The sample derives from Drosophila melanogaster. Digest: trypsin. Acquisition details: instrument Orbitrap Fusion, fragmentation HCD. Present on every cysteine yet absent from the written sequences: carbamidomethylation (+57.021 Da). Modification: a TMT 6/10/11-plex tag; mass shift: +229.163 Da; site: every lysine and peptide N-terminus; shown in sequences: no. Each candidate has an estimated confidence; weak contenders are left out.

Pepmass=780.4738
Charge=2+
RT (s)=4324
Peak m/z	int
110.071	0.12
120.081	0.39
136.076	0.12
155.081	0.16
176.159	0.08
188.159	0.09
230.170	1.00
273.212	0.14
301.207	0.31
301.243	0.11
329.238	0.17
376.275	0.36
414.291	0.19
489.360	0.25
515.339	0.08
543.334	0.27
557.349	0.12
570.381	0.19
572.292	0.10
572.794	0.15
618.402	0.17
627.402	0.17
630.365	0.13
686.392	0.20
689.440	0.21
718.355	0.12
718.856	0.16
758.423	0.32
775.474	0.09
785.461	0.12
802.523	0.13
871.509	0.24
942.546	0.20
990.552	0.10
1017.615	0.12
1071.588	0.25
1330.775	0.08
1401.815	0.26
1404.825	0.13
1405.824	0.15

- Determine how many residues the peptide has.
  Residues: 10.

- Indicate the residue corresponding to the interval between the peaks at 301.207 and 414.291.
  The match is leucine or isoleucine (L/I): gap 113.084, residue mass 113.084.

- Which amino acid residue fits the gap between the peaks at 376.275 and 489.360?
  Here the gap is 113.085, a match for leucine or isoleucine (L/I) with its residue mass of 113.084.

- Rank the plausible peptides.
  ALESQLAELK [99%]

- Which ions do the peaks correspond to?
  whole tag: 230.170
a1: 273.212
b1: 301.207
y1: 376.275
b2: 414.291
y2: 489.360
a3: 515.339
b3: 543.334
y3: 618.402
b4: 630.365
y4: 689.440
b5: 758.423
y5: 802.523
b6: 871.509
b7: 942.546
y7: 1017.615
b8: 1071.588

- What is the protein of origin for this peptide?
  Myosin heavy chain, non-muscle (zip, Q99323), residues 1620 to 1629.

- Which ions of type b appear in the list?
  b1, b2, b3, b4, b5, b6, b7 and b8.

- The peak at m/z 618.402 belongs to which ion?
  m/z 618.402 is due to y3, that is, the last 3 residues (ELK), charge 1+.